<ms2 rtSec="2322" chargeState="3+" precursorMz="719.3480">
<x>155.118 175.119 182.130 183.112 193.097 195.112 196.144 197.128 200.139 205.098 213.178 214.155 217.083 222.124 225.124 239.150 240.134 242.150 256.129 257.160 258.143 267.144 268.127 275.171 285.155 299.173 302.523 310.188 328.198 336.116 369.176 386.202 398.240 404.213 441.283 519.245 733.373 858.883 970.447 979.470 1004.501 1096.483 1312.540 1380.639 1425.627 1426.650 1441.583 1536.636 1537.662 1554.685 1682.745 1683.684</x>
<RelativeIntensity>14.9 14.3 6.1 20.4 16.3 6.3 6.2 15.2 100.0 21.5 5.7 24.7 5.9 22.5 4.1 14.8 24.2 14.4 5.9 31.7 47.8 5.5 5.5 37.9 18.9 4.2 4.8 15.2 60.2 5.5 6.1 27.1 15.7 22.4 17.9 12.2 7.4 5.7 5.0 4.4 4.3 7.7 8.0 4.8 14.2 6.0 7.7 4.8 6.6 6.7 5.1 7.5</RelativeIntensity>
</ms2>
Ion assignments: b2-H2O at 182.130, b2-NH3 at 183.112, b2 at 200.139, internal-QL-CO at 214.155, internal-TD at 217.083, internal-QL at 242.150, y2-H2O at 257.160, y2-NH3 at 258.143, y2 at 275.171, internal-QLG at 299.173, b3-H2O at 310.188, b3 at 328.198, internal-GYD at 336.116, y3-H2O at 386.202, y3 at 404.213, b4 at 441.283, y4 at 519.245, y6 at 733.373, y8 at 1004.501, y11 at 1380.639
Peptide call: AKQLGYDNFDRDLTDEQK
Confidence: 0.99
Modified residues: none
Elemental formula: C92H142N26O34
Monoisotopic mass: 2155.0182 Da
Mass error: +1.9 ppm
Share of listed intensity explained: 60%
Bonds covered: 9 of 17

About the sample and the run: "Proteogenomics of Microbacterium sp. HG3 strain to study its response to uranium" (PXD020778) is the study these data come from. Organism of origin: Microbacterium sp. Recorded for this sample: strain: HG3. The sample was digested using trypsin. Spectrometer: Q Exactive HF.